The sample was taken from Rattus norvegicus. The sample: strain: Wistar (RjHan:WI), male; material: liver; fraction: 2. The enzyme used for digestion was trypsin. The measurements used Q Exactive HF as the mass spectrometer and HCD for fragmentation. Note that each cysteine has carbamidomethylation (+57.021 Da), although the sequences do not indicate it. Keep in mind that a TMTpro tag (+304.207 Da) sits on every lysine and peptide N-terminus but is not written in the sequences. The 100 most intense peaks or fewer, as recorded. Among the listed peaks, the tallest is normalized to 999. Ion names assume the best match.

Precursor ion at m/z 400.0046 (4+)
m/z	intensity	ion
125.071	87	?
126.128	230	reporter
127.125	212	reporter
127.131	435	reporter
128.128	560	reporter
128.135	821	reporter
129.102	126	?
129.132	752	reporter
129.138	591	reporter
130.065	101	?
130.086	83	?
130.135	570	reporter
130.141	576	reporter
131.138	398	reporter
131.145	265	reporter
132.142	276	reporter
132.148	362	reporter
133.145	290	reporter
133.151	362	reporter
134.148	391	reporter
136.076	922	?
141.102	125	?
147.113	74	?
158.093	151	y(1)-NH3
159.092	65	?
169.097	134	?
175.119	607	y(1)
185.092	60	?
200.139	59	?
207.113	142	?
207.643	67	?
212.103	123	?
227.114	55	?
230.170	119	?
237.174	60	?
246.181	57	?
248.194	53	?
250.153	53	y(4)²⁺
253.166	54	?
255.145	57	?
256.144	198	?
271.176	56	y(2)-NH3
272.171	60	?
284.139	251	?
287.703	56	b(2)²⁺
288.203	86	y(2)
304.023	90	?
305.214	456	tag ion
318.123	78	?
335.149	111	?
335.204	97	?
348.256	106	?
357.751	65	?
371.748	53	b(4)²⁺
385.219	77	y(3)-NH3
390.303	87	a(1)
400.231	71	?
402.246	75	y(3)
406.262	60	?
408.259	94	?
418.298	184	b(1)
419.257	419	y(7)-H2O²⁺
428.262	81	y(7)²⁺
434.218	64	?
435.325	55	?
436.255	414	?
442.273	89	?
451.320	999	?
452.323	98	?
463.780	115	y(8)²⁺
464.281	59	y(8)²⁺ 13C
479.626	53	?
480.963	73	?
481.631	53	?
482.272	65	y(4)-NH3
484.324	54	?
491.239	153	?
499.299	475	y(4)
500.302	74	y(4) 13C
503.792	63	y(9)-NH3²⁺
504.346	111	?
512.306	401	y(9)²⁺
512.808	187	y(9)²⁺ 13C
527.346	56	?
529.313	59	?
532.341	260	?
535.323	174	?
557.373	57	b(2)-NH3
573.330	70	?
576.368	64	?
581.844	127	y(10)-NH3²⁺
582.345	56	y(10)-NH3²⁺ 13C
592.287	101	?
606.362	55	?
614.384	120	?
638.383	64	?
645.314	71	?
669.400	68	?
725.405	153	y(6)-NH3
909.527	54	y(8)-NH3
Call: LRPALSRPNLR
Chance of being right: 99%
Calculated monoisotopic mass: 1595.9908 Da
Intensity explained: 61%
Bond coverage: 8 of 10
Neutral mass: 1595.989 Da
Cleavage: one end was not made by the enzyme
Residues the ladder does not order: L5-R7